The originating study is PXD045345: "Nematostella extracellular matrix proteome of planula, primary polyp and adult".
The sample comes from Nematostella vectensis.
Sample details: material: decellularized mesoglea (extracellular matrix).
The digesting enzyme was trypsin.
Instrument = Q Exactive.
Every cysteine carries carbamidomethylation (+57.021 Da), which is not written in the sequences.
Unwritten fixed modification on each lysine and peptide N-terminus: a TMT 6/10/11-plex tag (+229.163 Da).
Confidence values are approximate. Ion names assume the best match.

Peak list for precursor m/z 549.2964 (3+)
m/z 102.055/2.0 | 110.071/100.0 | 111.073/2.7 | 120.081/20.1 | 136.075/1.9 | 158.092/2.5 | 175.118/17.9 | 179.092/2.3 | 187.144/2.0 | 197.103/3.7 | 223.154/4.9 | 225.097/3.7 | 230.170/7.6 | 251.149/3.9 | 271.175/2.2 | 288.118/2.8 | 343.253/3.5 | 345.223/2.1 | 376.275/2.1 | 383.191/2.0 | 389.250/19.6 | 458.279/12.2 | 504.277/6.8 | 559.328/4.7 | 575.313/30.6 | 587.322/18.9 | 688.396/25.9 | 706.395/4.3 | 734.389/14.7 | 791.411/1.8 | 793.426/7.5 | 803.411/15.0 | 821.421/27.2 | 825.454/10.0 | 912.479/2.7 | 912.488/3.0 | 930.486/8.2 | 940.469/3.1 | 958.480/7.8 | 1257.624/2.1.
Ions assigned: 102.055 = immonium E, 110.071 = immonium H, 111.073 = immonium H 13C, 120.081 = immonium F, 158.092 = y1-NH3, 175.118 = y1, 197.103 = int SH-CO, 223.154 = int HL-CO, 225.097 = int SH, 230.170 = intact tag, 251.149 = int HL, 271.175 = y2-NH3, 288.118 = int ADT, 343.253 = b1, 389.250 = y3, 458.279 = b2, 504.277 = y4, 559.328 = a3, 575.313 = y5, 587.322 = b3, 688.396 = y6, 706.395 = a4, 734.389 = b4, 793.426 = a5, 803.411 = b5-H2O, 821.421 = b5, 825.454 = y7, 912.488 = y8, 930.486 = a6, 940.469 = b6-H2O, 958.480 = b6, 1257.624 = b9
ID: LDEFSHLADTIR
Match confidence: very strong
PTMs: only the fixed ones
Formula: C70[13C]4H117N18[15N]O23
Mass error: -0.0 ppm
Explained intensity: 96%
Species: Nematostella vectensis
Observed mass: 1644.867 Da